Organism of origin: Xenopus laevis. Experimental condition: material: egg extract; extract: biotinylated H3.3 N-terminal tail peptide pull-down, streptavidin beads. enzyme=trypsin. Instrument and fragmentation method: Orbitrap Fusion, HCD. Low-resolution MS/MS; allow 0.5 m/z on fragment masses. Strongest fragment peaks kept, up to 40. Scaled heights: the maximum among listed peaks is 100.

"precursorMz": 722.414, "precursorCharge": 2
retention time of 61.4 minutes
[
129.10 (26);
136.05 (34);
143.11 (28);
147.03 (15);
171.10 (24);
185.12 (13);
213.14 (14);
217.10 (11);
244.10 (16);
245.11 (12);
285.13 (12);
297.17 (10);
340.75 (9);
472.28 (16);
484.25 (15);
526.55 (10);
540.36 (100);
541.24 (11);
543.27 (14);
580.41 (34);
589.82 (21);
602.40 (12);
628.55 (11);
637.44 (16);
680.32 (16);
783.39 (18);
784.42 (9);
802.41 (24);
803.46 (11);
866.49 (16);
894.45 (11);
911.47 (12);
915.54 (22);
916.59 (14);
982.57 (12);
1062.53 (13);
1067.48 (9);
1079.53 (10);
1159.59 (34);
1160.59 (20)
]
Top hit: AVNPFLAEVDKLK
Posterior probability: 99%
Modified residues: none | Chemical formula: C67H110N16O19 | Theoretical neutral mass: 1442.8133 Da | Explained intensity: 41% | Bond coverage: 7 of 12 | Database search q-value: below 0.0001 | Measured neutral mass: 1442.813 Da | Stretches of unproven order: A1-V2, A7-E8, V9-L12
What each peak is: 1159.59 is y10; 580.41 is y10^2; 143.11 is a2; 129.10 is y1-H2O; 802.41 is y7; 171.10 is b2; 915.54 is y8; 1160.59 is y10 M+1; 637.44 is y11^2; 147.03 is y1; 916.59 is y8 M+1; 1062.53 is y9; 602.40 is y5; 285.13 is b3; 803.46 is y7 M+1